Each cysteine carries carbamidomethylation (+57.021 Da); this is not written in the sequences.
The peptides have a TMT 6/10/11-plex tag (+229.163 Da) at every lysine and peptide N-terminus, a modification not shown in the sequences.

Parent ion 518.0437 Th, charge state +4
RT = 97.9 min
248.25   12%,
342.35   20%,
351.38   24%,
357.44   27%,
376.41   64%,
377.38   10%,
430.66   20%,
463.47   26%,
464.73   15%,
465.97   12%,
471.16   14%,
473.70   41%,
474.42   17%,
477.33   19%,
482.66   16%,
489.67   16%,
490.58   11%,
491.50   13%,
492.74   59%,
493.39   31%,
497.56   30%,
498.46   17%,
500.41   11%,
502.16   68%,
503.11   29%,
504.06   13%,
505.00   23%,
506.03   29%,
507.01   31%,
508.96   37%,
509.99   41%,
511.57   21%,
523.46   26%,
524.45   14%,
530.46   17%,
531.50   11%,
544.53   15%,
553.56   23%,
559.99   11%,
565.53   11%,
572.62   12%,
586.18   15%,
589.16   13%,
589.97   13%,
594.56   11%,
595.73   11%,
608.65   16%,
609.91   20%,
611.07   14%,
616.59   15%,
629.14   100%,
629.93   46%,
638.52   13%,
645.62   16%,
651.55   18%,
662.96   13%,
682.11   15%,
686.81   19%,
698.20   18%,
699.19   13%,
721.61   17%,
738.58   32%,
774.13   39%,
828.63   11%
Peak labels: {"376.41": "y1 +K", "523.46": "y2 +F", "594.56": "y3 +A", "553.56": "b8²⁺", "609.91": "b9²⁺ +I", "645.62": "b10²⁺ +A", "738.58": "b12²⁺ +EG", "492.74": "b12³⁺", "774.13": "b13²⁺ +A", "651.55": "y4 or y10²⁺", "377.38": "y1 iso1"}
Putative peptide: LSHNSISHIAEGAFK (0.98)
Modified residues: only the fixed ones
Matched intensity: 22%
Cleavages seen: 6 of 14
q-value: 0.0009

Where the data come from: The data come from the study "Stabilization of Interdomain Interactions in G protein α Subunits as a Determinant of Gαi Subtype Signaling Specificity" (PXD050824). Taxonomy: Homo sapiens. Proteins were digested with trypsin. Instrument and fragmentation method: Orbitrap Fusion, CID. MS2 resolution: low (0.5 m/z tolerance).